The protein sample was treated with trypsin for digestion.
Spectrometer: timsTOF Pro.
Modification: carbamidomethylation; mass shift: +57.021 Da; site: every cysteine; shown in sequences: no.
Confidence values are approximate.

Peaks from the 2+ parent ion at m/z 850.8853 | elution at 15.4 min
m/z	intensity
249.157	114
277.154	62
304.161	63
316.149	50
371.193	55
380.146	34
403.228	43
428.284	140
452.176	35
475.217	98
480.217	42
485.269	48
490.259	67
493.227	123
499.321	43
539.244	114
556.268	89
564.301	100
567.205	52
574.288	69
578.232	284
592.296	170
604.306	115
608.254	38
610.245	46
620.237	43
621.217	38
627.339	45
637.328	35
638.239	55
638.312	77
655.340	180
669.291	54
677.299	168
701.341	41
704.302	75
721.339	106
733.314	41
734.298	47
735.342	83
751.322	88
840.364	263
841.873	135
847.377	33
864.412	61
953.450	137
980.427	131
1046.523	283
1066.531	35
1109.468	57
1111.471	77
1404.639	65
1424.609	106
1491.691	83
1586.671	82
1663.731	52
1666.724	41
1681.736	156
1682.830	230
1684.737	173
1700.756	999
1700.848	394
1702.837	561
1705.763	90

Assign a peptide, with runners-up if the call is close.
LYSEVEMNMNSVER
Match confidence: confident, 99%

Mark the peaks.
ion	m/z
a2+	249.157
b2+	277.154
y2+	304.161
internal SEV	316.149
internal YSE	380.146
y3+	403.228
b4-H2O+	475.217
y4+	490.259
b4+	493.227
a5+	564.301
b5-H2O+	574.288
b5+	592.296
y5+	604.306
y11++	669.291
y12-NH3++	704.302
b6+	721.339
y6+	735.342
precursor-H2O++	841.873
y8+	980.427
y9+	1109.468
y12+	1424.609
precursor+	1700.756